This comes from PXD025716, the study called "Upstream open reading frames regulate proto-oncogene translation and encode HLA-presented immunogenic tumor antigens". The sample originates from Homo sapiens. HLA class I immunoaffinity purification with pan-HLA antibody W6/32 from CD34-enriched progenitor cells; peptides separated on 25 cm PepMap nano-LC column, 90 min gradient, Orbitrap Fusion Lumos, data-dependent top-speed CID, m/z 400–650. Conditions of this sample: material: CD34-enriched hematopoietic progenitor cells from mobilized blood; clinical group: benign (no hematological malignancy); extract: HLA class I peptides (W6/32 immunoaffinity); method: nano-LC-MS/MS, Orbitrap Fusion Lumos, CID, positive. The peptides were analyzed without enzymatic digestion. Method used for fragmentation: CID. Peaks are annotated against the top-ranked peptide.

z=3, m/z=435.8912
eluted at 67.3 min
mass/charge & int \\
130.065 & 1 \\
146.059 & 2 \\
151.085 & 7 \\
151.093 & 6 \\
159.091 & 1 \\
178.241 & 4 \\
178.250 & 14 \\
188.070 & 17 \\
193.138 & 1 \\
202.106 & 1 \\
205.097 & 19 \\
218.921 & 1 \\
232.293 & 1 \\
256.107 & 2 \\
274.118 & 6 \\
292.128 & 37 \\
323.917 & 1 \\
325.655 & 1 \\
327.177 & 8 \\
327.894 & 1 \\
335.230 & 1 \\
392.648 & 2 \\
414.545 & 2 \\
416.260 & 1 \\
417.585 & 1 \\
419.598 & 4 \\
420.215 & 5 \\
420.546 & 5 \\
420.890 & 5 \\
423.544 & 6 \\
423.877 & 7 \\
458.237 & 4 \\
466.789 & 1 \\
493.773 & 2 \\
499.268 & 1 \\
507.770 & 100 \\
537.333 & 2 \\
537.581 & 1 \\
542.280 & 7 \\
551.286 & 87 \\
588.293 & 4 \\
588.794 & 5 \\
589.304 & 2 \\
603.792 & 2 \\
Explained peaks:
  205.10 y1 +W
  589.30 y9^2
  292.13 b2 +QY
  507.77 b8^2
  551.29 b9^2 +S
  274.12 b2-18
  542.28 b9-18^2
  159.09 imm(W)
Best match: QYIQDRIPSW 0.90
Molecular formula: C60H88N16O17
Precursor error: +0.3 ppm
Share of listed intensity explained: 66%
Bonds covered: 4 of 9
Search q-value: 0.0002
Source protein: Laminin subunit beta-1 (LAMB1, P07942)
Order taken from the database: I3-P8